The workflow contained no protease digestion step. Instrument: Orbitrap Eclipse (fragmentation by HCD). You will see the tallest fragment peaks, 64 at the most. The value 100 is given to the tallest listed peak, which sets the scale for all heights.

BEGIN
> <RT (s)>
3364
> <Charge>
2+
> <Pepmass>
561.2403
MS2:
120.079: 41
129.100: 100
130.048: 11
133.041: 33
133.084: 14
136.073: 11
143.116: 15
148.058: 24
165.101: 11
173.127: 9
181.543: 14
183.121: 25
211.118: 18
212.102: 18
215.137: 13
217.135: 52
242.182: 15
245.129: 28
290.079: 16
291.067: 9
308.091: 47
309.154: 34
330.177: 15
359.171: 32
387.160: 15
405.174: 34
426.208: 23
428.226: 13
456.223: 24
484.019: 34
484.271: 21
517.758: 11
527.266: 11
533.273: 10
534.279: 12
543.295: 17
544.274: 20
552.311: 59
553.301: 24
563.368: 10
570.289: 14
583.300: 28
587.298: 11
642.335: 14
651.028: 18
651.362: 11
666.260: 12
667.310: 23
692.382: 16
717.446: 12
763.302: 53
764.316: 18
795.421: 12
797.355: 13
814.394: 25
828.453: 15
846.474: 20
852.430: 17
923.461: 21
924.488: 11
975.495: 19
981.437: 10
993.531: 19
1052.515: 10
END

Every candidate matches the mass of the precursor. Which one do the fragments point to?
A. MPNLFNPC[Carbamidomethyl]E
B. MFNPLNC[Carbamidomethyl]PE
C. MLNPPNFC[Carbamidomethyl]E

C.

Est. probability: 99%
Fragment ions: y1 = 148.058 | y2 = 308.091 | y5 = 666.260 | y6 = 763.302 | b2 = 245.129 | b3 = 359.171 | b4 = 456.223 | b6 = 667.310 | b7 = 814.394 | y1-H2O = 130.048 | y2-H2O = 290.079 | b7-NH3 = 797.355 | a2 = 217.135 | a4 = 428.226 | internal NPP = 309.154 | imm F = 120.079 | imm C(cam) = 133.041